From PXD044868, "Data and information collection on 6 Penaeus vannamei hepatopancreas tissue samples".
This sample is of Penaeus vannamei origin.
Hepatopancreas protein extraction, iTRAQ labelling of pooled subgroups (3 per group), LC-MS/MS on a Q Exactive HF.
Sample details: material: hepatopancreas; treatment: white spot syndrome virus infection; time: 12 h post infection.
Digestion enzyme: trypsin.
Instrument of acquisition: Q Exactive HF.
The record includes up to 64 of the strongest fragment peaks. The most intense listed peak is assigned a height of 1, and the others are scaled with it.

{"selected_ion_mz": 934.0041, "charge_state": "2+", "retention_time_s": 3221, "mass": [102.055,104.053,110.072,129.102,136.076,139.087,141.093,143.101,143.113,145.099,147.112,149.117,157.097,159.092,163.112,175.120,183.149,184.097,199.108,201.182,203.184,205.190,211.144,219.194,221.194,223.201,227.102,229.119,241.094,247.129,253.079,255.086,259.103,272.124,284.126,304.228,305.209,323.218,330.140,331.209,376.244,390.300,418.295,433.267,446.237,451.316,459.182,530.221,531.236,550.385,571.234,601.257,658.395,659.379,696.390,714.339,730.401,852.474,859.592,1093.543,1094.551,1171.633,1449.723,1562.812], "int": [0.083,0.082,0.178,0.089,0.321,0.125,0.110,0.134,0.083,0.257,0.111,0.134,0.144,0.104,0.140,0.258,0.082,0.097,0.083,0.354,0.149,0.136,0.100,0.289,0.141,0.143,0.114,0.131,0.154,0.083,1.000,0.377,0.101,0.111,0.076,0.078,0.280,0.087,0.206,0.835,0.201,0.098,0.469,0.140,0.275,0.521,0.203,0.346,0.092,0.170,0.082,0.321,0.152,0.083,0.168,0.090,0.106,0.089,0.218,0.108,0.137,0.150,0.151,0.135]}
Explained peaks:
y1: 175.120
y3: 331.209
y4: 446.237
y6: 658.395
y11: 1171.633
y13: 1449.723
b1: 418.295
b3: 696.390
b5: 852.474
a1: 390.300
N(+0.98)GV internal: 272.124
Imm-E: 102.055
Imm-Y: 136.076
Proposed peptide: (+304.21)-IYN(+0.98)GVIEDVIN(+0.98)GVR
Match confidence: high, 98%
Could also be: n/a
Precursor error: -5.6 ppm
Explained intensity: 26%
Cleavages seen: 7 of 13
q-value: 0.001
Observed mass: 1865.994 Da
Residues the ladder does not order: Y2-N3, G4-V5, I6-D8, V9-I10, G12-V13